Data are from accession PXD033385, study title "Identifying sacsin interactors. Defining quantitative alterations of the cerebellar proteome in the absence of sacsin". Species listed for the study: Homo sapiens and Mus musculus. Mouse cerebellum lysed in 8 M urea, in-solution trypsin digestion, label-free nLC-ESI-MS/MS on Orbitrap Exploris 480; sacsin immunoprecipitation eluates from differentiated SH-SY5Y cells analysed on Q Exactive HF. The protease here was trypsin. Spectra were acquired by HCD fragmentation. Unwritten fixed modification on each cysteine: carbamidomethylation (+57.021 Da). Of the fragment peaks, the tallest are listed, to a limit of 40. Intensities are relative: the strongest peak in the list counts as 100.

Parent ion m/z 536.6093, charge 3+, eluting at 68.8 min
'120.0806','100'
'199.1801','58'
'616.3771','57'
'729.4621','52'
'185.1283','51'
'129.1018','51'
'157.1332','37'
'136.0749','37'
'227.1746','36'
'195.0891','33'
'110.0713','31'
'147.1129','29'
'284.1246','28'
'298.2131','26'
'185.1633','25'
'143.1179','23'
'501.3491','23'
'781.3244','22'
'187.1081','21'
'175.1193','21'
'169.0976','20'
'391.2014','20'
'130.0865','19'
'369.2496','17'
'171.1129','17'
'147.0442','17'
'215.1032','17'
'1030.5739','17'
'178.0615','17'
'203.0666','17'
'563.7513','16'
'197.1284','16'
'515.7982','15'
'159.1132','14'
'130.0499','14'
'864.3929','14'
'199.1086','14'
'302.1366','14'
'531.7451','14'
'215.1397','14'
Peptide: ILALAPTFEM[Oxidation]NPM[Oxidation]K (90%)
Chemical formula: C72H118N16O21S2
Error: -2.4 ppm
Intensity explained: 38%
Observed mass: 1606.806 Da
Stretches of unproven order: L4-A5, P6-F8, E9-N11, P12-M13
Fragment assignments: y1 147.1129, y3 391.2014, y6 781.3244, y9^2 563.7513, b2 227.1746, b3 298.2131, y1-H2O 129.1018, y1-NH3 130.0865, y7-CH4SO 864.3929, a2 199.1801, internal LALA 369.2496, F immonium 120.0806